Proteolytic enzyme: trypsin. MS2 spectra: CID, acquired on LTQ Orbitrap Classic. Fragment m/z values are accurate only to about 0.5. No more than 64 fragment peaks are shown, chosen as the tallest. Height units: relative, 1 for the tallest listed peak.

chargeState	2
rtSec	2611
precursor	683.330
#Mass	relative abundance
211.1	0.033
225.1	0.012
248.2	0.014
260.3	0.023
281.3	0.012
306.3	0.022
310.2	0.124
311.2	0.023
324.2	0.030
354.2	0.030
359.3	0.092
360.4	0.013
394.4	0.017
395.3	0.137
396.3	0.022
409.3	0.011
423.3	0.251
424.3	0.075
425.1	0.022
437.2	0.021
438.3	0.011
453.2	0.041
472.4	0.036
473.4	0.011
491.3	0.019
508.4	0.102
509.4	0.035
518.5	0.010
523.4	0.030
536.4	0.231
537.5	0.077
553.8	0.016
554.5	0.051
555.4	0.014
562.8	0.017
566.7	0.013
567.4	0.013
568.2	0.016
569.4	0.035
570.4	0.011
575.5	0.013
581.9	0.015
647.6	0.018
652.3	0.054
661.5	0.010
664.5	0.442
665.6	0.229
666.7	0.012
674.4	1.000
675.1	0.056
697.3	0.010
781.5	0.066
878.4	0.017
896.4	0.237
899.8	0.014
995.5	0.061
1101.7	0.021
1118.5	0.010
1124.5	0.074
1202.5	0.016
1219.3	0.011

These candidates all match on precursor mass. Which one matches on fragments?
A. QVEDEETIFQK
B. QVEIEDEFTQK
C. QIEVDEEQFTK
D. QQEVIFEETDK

QIEVDEEQFTK, labeled C. Looking at matched b and y ions, we get 3 for A, 5 for B, 11 for C and 3 for D.

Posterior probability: 0.99
Fragment annotation: 248.2: y2; 395.3: y3; 523.4: y4; 652.3: y5; 781.5: y6; 896.4: y7; 995.5: y8; 1124.5: y9; 1118.5: b9; 354.2: b3-NH3; 453.2: b4-NH3; 674.4: precursor-H2O^2+; 396.3: y3 13C